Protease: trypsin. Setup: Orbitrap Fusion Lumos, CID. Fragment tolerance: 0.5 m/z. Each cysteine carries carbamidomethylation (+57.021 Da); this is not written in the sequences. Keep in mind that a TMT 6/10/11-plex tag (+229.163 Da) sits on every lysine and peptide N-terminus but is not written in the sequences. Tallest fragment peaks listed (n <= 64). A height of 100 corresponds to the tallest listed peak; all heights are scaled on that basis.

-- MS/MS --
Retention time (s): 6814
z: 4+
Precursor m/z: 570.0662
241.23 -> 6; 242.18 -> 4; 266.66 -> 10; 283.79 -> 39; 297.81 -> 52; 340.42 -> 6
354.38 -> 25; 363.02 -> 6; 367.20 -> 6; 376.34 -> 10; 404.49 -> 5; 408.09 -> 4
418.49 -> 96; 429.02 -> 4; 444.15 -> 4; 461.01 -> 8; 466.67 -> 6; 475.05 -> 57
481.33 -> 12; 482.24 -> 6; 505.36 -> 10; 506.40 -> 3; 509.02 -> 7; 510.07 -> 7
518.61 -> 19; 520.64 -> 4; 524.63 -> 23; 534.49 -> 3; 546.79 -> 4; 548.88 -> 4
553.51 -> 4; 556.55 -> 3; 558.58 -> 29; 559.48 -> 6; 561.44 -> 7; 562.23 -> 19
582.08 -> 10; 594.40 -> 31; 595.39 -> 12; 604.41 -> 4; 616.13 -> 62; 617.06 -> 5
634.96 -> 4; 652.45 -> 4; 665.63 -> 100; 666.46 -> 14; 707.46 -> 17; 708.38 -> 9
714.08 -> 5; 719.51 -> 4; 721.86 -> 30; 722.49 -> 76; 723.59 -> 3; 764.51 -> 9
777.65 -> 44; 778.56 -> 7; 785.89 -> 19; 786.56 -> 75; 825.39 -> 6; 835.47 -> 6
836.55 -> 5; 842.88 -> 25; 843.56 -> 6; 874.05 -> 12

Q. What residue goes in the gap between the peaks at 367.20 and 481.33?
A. It works out to 114.13, which fits asparagine (N) (residue mass 114.04).

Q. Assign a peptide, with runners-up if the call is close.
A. HNILQIVDVCHDVEK
ID confidence: 0.99
Other candidates: none close

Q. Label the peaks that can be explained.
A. 376.34 is y1 | 505.36 is y2 | 604.41 is y3 | 719.51 is y4 | 558.58 is y7^2 | 616.13 is y8^2 | 665.63 is y9^2 | 721.86 is y10^2 | 785.89 is y11^2 | 842.88 is y12^2 | 562.23 is y12^3 | 367.20 is b1 | 481.33 is b2 | 594.40 is b3 | 297.81 is b3^2 | 707.46 is b4 | 354.38 is b4^2 | 835.47 is b5 | 418.49 is b5^2 | 475.05 is b6^2 | 582.08 is b8^2 | 524.63 is b7^2 or y11^3 | 506.40 is y2 isotope | 595.39 is b3 isotope | 708.38 is b4 isotope

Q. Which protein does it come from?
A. Probable ATP-dependent RNA helicase DDX5 (DDX5, P17844), residues 311 to 325.